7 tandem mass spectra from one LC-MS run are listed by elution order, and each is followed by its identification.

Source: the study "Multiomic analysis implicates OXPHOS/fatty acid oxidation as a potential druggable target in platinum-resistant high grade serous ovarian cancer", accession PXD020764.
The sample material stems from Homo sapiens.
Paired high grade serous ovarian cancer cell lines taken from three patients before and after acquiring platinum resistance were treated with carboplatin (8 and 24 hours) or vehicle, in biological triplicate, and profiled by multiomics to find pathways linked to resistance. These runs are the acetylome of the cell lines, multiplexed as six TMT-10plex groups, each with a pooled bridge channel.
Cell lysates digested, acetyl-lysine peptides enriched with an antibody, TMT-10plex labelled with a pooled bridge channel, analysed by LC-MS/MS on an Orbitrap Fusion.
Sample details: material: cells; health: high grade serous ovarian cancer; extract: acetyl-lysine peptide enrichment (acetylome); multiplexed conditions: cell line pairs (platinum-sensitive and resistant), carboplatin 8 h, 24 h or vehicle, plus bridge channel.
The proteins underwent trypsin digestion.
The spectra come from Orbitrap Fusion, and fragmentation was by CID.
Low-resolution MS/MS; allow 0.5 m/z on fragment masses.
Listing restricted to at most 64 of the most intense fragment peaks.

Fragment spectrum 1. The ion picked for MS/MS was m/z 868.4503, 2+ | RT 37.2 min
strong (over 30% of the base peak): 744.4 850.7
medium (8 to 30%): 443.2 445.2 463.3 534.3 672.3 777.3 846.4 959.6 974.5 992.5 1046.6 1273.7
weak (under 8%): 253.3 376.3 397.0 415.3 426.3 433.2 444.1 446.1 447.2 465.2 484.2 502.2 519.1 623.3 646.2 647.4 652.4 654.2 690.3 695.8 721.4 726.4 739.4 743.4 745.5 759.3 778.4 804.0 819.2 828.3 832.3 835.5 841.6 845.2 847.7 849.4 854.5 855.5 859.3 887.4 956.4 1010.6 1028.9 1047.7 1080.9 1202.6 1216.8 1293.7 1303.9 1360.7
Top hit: [Acetyl]-SESSSK[Acetyl]SSQPLASK[TMT6plex], 99%
Modifications: acetylation on the N-terminus, acetylation on K6 and a TMT 6/10/11-plex tag on K14
Molecular formula: C69[13C]4H123N18[15N]O29
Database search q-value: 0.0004
Taxon: Homo sapiens
Neutral mass: 1734.886 Da
Peak identities:
m/z 376.3: y1+
m/z 415.3: b4-H2O+
m/z 433.2: b4+
m/z 463.3: y2+
m/z 502.2: b5-H2O+
m/z 534.3: y3+
m/z 647.4: y4+
m/z 652.4: y10++
m/z 672.3: b6-H2O+
m/z 690.3: b6+
m/z 695.8: y11++
m/z 726.4: y5-H2O+
m/z 739.4: y12++
m/z 744.4: y5+
m/z 745.5: y5+ isotope
m/z 759.3: b7-H2O+
m/z 777.3: b7+
m/z 778.4: b7+ isotope
m/z 804.0: y13++
m/z 846.4: b8-H2O+
m/z 854.5: y6-H2O+
m/z 855.5: y6-NH3+
m/z 959.6: y7+
m/z 974.5: b9-H2O+
m/z 992.5: b9+
m/z 1046.6: y8+
m/z 1047.7: y8+ isotope
m/z 1202.6: b11+
m/z 1216.8: y9+
m/z 1273.7: b12+
m/z 1360.7: b13+

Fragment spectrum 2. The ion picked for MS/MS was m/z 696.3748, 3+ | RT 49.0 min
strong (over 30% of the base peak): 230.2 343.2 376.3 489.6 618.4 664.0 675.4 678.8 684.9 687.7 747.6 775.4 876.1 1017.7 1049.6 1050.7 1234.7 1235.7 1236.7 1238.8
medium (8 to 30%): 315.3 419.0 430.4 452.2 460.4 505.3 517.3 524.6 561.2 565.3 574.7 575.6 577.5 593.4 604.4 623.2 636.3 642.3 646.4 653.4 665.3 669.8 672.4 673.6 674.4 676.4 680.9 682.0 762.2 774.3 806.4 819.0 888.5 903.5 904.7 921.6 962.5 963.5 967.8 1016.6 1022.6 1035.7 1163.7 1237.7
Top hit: [TMT6plex]-ILHENTQTDK[Acetyl]ALYNR, 99%
Modifications: a TMT 6/10/11-plex tag on the N-terminus and acetylation on K10
Molecular formula: C88[13C]4H148N25[15N]O29
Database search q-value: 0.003
Taxon: Homo sapiens
Neutral mass: 2086.103 Da
Peak identities:
m/z 315.3: a1+
m/z 343.2: b1+
m/z 419.0: b5++
m/z 452.2: y3+
m/z 565.3: y4+
m/z 593.4: b3+
m/z 618.4: y5-H2O+
m/z 636.3: y5+
m/z 762.2: b11++
m/z 806.4: y6+
m/z 921.6: y7+
m/z 1022.6: y8+

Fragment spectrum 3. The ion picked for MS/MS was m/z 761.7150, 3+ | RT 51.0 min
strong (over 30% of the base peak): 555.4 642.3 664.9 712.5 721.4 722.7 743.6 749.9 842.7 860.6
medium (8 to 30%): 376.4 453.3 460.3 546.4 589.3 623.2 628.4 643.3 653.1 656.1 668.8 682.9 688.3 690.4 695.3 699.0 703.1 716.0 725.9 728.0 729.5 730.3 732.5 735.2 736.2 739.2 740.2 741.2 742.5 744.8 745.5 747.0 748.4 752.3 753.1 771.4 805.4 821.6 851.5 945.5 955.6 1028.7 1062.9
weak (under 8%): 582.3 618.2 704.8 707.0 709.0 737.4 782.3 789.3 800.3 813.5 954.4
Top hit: [TMT6plex]-ETEVGDPAGNELAEPEAK[Acetyl]R, 99%
Modifications: a TMT 6/10/11-plex tag on the N-terminus and acetylation on K18
Molecular formula: C93[13C]4H156N25[15N]O37
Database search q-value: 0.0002
Taxon: Homo sapiens
Neutral mass: 2282.123 Da
Peak identities:
m/z 460.3: b2+
m/z 589.3: b3+
m/z 628.4: y11++
m/z 642.3: y5+
m/z 643.3: y5+ isotope
m/z 664.9: b11++
m/z 688.3: b4+
m/z 712.5: y13++
m/z 721.4: b12++
m/z 745.5: b5+
m/z 771.4: y6+
m/z 821.6: b14++
m/z 842.7: y7+
m/z 860.6: b6+
m/z 955.6: y8+
m/z 1028.7: b8+

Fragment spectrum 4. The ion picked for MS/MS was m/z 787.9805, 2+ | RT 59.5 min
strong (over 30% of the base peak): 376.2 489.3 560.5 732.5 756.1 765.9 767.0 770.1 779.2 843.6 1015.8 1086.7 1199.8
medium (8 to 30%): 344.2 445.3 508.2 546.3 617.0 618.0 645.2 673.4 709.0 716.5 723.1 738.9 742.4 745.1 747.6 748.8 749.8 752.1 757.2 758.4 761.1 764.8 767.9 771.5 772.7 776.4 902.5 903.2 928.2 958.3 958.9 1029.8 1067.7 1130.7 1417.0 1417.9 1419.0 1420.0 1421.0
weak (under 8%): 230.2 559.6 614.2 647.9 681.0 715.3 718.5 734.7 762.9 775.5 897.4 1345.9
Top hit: [TMT6plex]-NTTADK[Acetyl]LAIK[TMT6plex], 99%
Modifications: a TMT 6/10/11-plex tag on the N-terminus, acetylation on K6 and a TMT 6/10/11-plex tag on K10
Molecular formula: C64[13C]8H125N15[15N]2O21
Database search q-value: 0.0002
Taxon: Homo sapiens
Neutral mass: 1573.946 Da
Peak identities:
m/z 344.2: b1+
m/z 376.2: y1+
m/z 445.3: b2+
m/z 489.3: y2+
m/z 546.3: b3+
m/z 560.5: y3+
m/z 673.4: y4+
m/z 715.3: b5-NH3+
m/z 732.5: b5+
m/z 779.2: prec-H2O++
m/z 843.6: y5+
m/z 902.5: b6+
m/z 958.9: y6+
m/z 1015.8: b7+
m/z 1029.8: y7+
m/z 1086.7: b8+
m/z 1130.7: y8+
m/z 1199.8: b9+

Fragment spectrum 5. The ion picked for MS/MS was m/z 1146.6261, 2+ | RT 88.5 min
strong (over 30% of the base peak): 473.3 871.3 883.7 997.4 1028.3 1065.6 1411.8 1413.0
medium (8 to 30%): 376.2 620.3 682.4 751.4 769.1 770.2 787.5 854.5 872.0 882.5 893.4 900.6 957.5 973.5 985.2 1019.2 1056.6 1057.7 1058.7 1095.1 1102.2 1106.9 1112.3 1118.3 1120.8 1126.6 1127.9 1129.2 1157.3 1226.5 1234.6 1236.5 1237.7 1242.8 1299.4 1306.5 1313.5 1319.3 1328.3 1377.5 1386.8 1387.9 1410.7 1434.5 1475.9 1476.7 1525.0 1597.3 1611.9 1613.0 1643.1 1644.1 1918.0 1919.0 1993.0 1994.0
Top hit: [TMT6plex]-APNK[Acetyl]SLPSAVYC[Carbamidomethyl]IEDK[TMT6plex], 90%
Modifications: a TMT 6/10/11-plex tag on the N-terminus, acetylation on K4, carbamidomethylation on C12 and a TMT 6/10/11-plex tag on K16
Molecular formula: C96[13C]8H168N22[15N]2O31S
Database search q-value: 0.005
Taxon: Homo sapiens
Neutral mass: 2291.238 Da
Peak identities:
m/z 376.2: y1+
m/z 473.3: y2-H2O+
m/z 620.3: y3+
m/z 682.4: b4+
m/z 751.4: b5-H2O+
m/z 854.5: a6+
m/z 882.5: b6+
m/z 893.4: y5+
m/z 1056.6: y6+
m/z 1226.5: y8+
m/z 1410.7: y10+

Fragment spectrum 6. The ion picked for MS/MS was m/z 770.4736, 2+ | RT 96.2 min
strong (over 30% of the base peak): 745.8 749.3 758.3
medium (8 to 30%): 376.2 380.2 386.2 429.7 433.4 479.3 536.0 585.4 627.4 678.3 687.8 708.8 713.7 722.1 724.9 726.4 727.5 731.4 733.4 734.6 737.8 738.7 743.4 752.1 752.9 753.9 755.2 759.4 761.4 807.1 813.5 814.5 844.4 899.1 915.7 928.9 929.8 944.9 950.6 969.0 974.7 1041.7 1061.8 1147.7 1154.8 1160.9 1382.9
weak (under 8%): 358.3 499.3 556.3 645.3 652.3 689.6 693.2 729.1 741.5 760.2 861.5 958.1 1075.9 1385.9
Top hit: [TMT6plex]-GVLGK[Acetyl]SPLSALAR, 90%
Modifications: a TMT 6/10/11-plex tag on the N-terminus and acetylation on K5
Molecular formula: C66[13C]4H123N18[15N]O19
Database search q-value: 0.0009
Taxon: Homo sapiens
Neutral mass: 1538.933 Da
Peak identities:
m/z 358.3: a2+
m/z 386.2: b2+
m/z 556.3: b4+
m/z 627.4: y12++
m/z 726.4: b5+
m/z 761.4: prec-H2O++
m/z 813.5: b6+
m/z 814.5: y8+
m/z 1041.7: y10+
m/z 1154.8: y11+

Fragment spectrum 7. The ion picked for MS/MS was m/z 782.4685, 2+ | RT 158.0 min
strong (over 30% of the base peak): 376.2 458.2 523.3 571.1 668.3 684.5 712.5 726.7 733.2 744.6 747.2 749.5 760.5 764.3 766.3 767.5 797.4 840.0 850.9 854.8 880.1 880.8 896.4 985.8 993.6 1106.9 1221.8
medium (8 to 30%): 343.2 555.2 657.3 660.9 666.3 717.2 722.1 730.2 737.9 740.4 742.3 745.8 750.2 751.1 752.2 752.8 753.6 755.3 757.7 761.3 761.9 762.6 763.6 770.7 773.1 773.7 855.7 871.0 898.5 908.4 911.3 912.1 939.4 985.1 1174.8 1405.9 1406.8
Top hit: [TMT6plex]-LDLLITYLNTR, 99%
Modifications: a TMT 6/10/11-plex tag on the N-terminus
Molecular formula: C69[13C]4H123N16[15N]O20
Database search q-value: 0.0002
Taxon: Homo sapiens
Neutral mass: 1562.922 Da
Peak identities:
m/z 343.2: b1+
m/z 458.2: b2+
m/z 666.3: y5+
m/z 684.5: b4+
m/z 767.5: y6+
m/z 773.7: prec-H2O++
m/z 797.4: b5+
m/z 898.5: b6+
m/z 993.6: y8+
m/z 1106.9: y9+
m/z 1174.8: b8+
m/z 1221.8: y10+